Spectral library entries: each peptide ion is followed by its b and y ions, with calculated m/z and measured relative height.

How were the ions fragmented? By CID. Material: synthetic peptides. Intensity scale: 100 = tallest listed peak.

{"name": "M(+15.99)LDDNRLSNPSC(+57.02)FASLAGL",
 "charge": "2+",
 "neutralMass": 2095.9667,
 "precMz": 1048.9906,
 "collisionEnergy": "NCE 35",
 "peakList": {"373.245": [2, "y4"], "376.154": [1, "b3"], "460.277": [5, "y5"], "491.181": [2, "b4"], "531.314": [4, "y6"], "538.245": [1, "b9++"], "605.224": [2, "b5"], "630.288": [1, "b11++"], "678.382": [4, "y7"], "710.303": [4, "b12++"], "761.325": [7, "b6"], "783.837": [7, "b13++"], "803.904": [3, "y15++"], "819.356": [10, "b14++"], "838.413": [5, "y8"], "861.417": [9, "y16++"], "862.872": [12, "b15++"], "874.409": [18, "b7"], "919.414": [32, "b16++"], "925.445": [7, "y9"], "954.933": [100, "b17++"], "961.441": [17, "b8"], "975.473": [12, "y18++"], "983.443": [41, "b18++"], "1022.498": [77, "y10"], "1075.484": [68, "b9"], "1136.541": [10, "y11"], "1172.536": [3, "b10"], "1223.573": [7, "y12"], "1259.568": [6, "b11"], "1336.657": [5, "y13"], "1419.599": [9, "b12"], "1492.758": [2, "y14"], "1566.667": [9, "b13"], "1606.801": [3, "y15"], "1637.705": [16, "b14"], "1721.828": [2, "y16"], "1724.737": [4, "b15"], "1836.854": [1, "y17"], "1837.821": [3, "b16"]}}

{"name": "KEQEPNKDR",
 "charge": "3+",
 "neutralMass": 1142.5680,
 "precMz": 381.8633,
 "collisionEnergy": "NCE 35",
 "peakList": {"175.119": [22, "y1"], "209.624": [8, "y3++"], "258.127": [6, "b4++"], "258.145": [6, "b2"], "290.146": [9, "y2"], "306.653": [2, "b5++"], "315.172": [100, "y5++"], "363.674": [75, "b6++"], "418.241": [17, "y3"], "443.723": [4, "y7++"], "485.235": [13, "b8++"], "508.244": [31, "y8++"], "515.246": [16, "b4"], "532.284": [3, "y4"], "629.337": [4, "y5"], "854.437": [2, "b7"]}}

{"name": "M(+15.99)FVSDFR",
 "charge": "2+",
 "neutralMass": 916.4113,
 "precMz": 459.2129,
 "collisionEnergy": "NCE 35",
 "peakList": {"175.119": [3, "y1"], "262.627": [1, "y4++"], "295.111": [45, "b2"], "312.161": [2, "y5++"], "322.187": [100, "y2"], "394.180": [59, "b3"], "437.214": [10, "y3"], "481.212": [3, "b4"], "524.246": [94, "y4"], "596.238": [49, "b5"], "623.315": [83, "y5"], "743.307": [1, "b6"], "770.383": [6, "y6"]}}

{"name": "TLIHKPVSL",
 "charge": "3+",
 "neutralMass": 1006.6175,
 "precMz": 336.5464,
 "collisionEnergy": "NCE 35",
 "peakList": {"110.071": [1, "immonium H"], "132.102": [8, "y1"], "215.139": [17, "b2"], "219.134": [5, "y2"], "233.145": [3, "b4++"], "272.179": [1, "y5++"], "297.192": [1, "b5++"], "318.202": [4, "y3"], "328.223": [12, "b3"], "340.708": [5, "y6++"], "345.719": [1, "b6++"], "395.253": [3, "b7++"], "397.250": [100, "y7++"], "415.255": [3, "y4"], "438.769": [23, "b8++"], "453.792": [50, "y8++"], "465.282": [1, "b4"], "543.350": [4, "y5"], "593.377": [1, "b5"], "680.409": [1, "y6"], "690.430": [1, "b6"]}}

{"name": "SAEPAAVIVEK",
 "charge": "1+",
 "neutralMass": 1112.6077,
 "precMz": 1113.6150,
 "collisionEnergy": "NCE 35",
 "peakList": {"375.224": [6, "y3"], "385.172": [2, "b4"], "456.209": [2, "b5"], "488.308": [43, "y4"], "527.246": [19, "b6"], "587.376": [21, "y5"], "626.314": [52, "b7"], "658.413": [12, "y6"], "729.451": [3, "y7"], "739.398": [55, "b8"], "826.503": [100, "y8"], "838.467": [42, "b9"], "955.546": [14, "y9"], "967.509": [43, "b10"], "1026.583": [1, "y10"]}}

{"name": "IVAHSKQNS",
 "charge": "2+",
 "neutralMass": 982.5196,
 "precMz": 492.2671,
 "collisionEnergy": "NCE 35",
 "peakList": {"211.132": [2, "b4++"], "213.160": [24, "b2"], "220.093": [7, "y2"], "282.143": [2, "y5++"], "284.197": [11, "b3"], "318.695": [4, "b6++"], "348.151": [4, "y3"], "350.672": [21, "y6++"], "382.724": [10, "b7++"], "386.191": [100, "y7++"], "421.256": [22, "b4"], "435.725": [27, "y8++"], "439.746": [66, "b8++"], "508.288": [8, "b5"], "563.278": [42, "y5"], "636.383": [9, "b6"], "700.337": [32, "y6"], "764.441": [13, "b7"], "771.374": [58, "y7"], "870.443": [3, "y8"], "878.484": [2, "b8"]}}

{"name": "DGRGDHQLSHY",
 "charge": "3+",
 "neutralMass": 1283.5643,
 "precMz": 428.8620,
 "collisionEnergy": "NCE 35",
 "peakList": {"165.082": [18, "b3++"], "173.056": [1, "b2"], "182.081": [39, "y1"], "193.593": [1, "b4++"], "203.590": [1, "y3++"], "319.636": [100, "b6++"], "383.665": [98, "b7++"], "386.178": [18, "b4"], "406.172": [22, "y3"], "440.207": [28, "b8++"], "450.204": [3, "y7++"], "478.715": [3, "y8++"], "483.723": [38, "b9++"], "501.205": [52, "b5"], "519.256": [73, "y4"], "552.253": [45, "b10++"], "585.276": [3, "y10++"], "638.264": [50, "b6"], "647.315": [25, "y5"], "766.323": [3, "b7"], "784.374": [1, "y6"], "879.407": [10, "b8"], "899.401": [1, "y7"], "966.439": [7, "b9"]}}

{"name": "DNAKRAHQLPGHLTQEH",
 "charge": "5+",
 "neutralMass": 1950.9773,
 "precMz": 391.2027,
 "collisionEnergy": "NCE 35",
 "peakList": {"143.063": [1, "y2++"], "156.077": [6, "y1"], "195.775": [1, "b5+++"], "207.093": [1, "y3++"], "215.108": [1, "b4++"], "219.454": [1, "b6+++"], "230.077": [2, "b2"], "255.461": [1, "y6+++"], "257.616": [1, "y4++"], "265.140": [1, "b7+++"], "285.119": [1, "y2"], "293.159": [2, "b5++"], "301.114": [4, "b3"], "306.819": [8, "y8+++"], "307.827": [14, "b8+++"], "314.158": [5, "y5++"], "328.677": [2, "b6++"], "344.514": [1, "y9+++"], "345.521": [13, "b9+++"], "377.872": [7, "b10+++"], "382.688": [14, "y6++"], "387.200": [1, "y10+++"], "397.207": [12, "b7++"], "411.199": [3, "y7++"], "413.178": [2, "y3"], "429.209": [3, "b4"], "442.566": [11, "b12+++"], "456.565": [2, "y12+++"], "459.725": [100, "y8++"], "461.236": [54, "b8++"], "480.260": [2, "b13+++"], "513.943": [7, "b14+++"], "514.226": [7, "y4"], "516.267": [6, "y9++"], "517.778": [6, "b9++"], "556.629": [3, "b15+++"], "566.305": [1, "b10++"], "574.976": [1, "y15+++"], "580.296": [1, "y10++"], "585.310": [1, "b5"], "594.815": [4, "b11++"], "612.991": [1, "y16+++"], "627.310": [2, "y5"], "656.347": [1, "b6"], "663.345": [1, "b12++"], "684.344": [1, "y12++"], "764.369": [1, "y6"], "770.411": [1, "b14++"], "793.406": [1, "b7"], "821.390": [1, "y7"], "918.443": [1, "y8"], "918.982": [1, "y16++"], "921.465": [1, "b8"]}}

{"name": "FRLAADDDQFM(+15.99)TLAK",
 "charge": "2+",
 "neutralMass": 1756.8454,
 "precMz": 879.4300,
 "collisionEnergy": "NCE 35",
 "peakList": {"304.177": [6, "b2"], "331.234": [5, "y3"], "395.198": [1, "b7++"], "417.261": [5, "b3"], "432.282": [9, "y4"], "485.239": [1, "y8++"], "488.298": [8, "b4"], "559.335": [9, "b5"], "579.317": [6, "y5"], "590.275": [7, "b10++"], "600.266": [4, "y10++"], "663.793": [4, "b11++"], "671.303": [1, "y12++"], "674.362": [100, "b6"], "714.317": [13, "b12++"], "726.385": [8, "y6"], "770.859": [8, "b13++"], "789.389": [74, "b7"], "805.896": [27, "y14++"], "806.377": [27, "b14++"], "854.444": [38, "y7"], "904.416": [85, "b8"], "969.471": [41, "y8"], "1032.474": [24, "b9"], "1084.498": [49, "y9"], "1179.543": [27, "b10"], "1199.525": [8, "y10"], "1270.562": [5, "y11"], "1326.578": [15, "b11"], "1341.599": [4, "y12"], "1427.626": [5, "b12"], "1454.683": [9, "y13"], "1540.710": [19, "b13"], "1610.784": [1, "y14"], "1611.747": [17, "b14"]}}

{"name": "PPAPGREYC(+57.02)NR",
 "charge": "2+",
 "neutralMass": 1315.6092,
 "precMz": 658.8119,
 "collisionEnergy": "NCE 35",
 "peakList": {"195.113": [5, "b2"], "266.150": [16, "b3"], "288.666": [1, "b6++"], "289.162": [6, "y2"], "353.188": [1, "b7++"], "363.203": [2, "b4"], "371.153": [1, "y5++"], "420.224": [4, "b5"], "449.193": [7, "y3"], "449.203": [7, "y6++"], "477.714": [4, "y7++"], "514.735": [8, "b9++"], "526.241": [58, "y8++"], "561.759": [76, "y9++"], "571.756": [22, "b10++"], "576.325": [21, "b6"], "610.285": [100, "y10++"], "612.256": [66, "y4"], "705.368": [30, "b7"], "741.298": [27, "y5"], "868.431": [5, "b8"], "897.400": [2, "y6"], "954.421": [2, "y7"], "1028.462": [2, "b9"], "1051.474": [7, "y8"], "1122.511": [4, "y9"], "1142.505": [34, "b10"], "1219.564": [4, "y10"]}}

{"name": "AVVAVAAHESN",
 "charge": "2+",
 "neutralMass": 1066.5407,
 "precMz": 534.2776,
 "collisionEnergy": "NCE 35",
 "peakList": {"171.113": [8, "b2"], "220.093": [5, "y2"], "270.181": [19, "b3"], "279.119": [1, "y5++"], "341.218": [29, "b4"], "349.135": [6, "y3"], "360.214": [1, "b8++"], "364.172": [1, "y7++"], "399.691": [1, "y8++"], "424.735": [3, "b9++"], "440.287": [43, "b5"], "449.225": [28, "y9++"], "468.251": [15, "b10++"], "486.194": [22, "y4"], "498.759": [1, "y10++"], "511.324": [29, "b6"], "557.231": [37, "y5"], "582.361": [19, "b7"], "628.269": [61, "y6"], "719.420": [18, "b8"], "727.337": [34, "y7"], "798.374": [35, "y8"], "848.462": [20, "b9"], "897.442": [27, "y9"], "935.495": [100, "b10"], "996.511": [1, "y10"]}}

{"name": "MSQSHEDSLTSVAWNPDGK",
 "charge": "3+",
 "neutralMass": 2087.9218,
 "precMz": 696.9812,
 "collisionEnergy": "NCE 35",
 "peakList": {"204.134": [1, "y2"], "286.118": [1, "b5++"], "319.161": [1, "y3"], "347.138": [1, "b3"], "350.640": [1, "b6++"], "358.672": [1, "y6++"], "394.190": [2, "y7++"], "408.153": [1, "b7++"], "416.214": [25, "y4"], "434.170": [1, "b4"], "443.725": [3, "y8++"], "451.669": [1, "b8++"], "487.241": [5, "y9++"], "508.211": [3, "b9++"], "530.257": [34, "y5"], "537.764": [5, "y10++"], "558.735": [9, "b10++"], "594.306": [14, "y11++"], "602.251": [10, "b11++"], "637.822": [9, "y12++"], "687.304": [85, "b13++"], "700.272": [1, "b6"], "716.336": [100, "y6"], "759.857": [1, "y14++"], "780.343": [12, "b14++"], "787.373": [92, "y7"], "815.299": [4, "b7"], "828.387": [19, "y15++"], "837.365": [37, "b15++"], "885.891": [1, "b16++"], "886.442": [11, "y8"], "902.331": [2, "b8"], "935.932": [1, "y17++"], "943.405": [12, "b17++"], "971.915": [5, "b18++"], "973.474": [7, "y9"], "979.448": [1, "y18++"], "1015.415": [4, "b9"], "1074.521": [2, "y10"], "1116.463": [3, "b10"], "1187.605": [1, "y11"], "1203.495": [2, "b11"], "1302.563": [1, "b12"], "1373.600": [1, "b13"], "1559.679": [1, "b14"]}}

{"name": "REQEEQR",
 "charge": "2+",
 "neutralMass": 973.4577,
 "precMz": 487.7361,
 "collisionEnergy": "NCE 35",
 "peakList": {"175.119": [60, "y1"], "272.130": [34, "b4++"], "281.135": [2, "y4++"], "286.151": [12, "b2"], "303.178": [71, "y2"], "336.651": [20, "b5++"], "345.164": [13, "y5++"], "409.686": [100, "y6++"], "414.210": [28, "b3"], "543.252": [40, "b4"], "561.263": [19, "y4"], "672.295": [69, "b5"], "689.321": [1, "y5"], "800.353": [97, "b6"], "818.364": [8, "y6"]}}